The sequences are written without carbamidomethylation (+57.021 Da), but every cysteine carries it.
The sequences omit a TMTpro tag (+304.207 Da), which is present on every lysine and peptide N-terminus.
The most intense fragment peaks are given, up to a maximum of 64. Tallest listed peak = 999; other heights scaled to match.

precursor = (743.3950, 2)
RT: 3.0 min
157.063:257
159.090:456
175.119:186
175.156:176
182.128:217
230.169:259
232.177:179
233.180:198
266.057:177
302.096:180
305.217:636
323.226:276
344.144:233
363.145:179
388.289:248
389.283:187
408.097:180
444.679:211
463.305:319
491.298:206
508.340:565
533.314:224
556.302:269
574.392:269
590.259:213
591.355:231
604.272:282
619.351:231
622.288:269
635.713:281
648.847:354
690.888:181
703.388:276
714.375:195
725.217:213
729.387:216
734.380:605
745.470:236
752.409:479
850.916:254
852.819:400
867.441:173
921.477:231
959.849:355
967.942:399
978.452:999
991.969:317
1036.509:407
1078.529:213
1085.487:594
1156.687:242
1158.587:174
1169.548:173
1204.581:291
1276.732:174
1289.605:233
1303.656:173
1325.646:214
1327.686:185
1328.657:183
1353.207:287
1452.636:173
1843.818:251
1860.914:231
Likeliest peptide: WQDEDGK, 0.85 / something unlisted, 0.15
Modifications: only the fixed ones; Calculated mass: 1484.7757 Da; Mass error: -0.1 ppm; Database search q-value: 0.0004; From protein: Large ribosomal subunit protein uL3 (RPL3, P39023); Neutral mass: 1484.775 Da; Stretches of unproven order: E4-D5, G6-K7
Fragment ions:
m/z 508.340: y2 +GK
m/z 752.409: y4 +ED
m/z 867.441: y5 +D
m/z 491.298: b1 +W
m/z 619.351: b2 +Q
m/z 734.380: b3 +D
m/z 978.452: b5 +ED
m/z 463.305: a1
m/z 591.355: a2
m/z 159.090: W immonium
m/z 305.217: whole tag

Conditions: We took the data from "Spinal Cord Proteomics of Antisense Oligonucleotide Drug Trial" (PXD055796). The sample was sourced from Homo sapiens. The sample: run type: fraction series; material: spinal cord tissue; extract: high-pH reversed-phase peptide fraction; fraction: 58. The protease used was trypsin. Acquisition: HCD on Orbitrap Astral.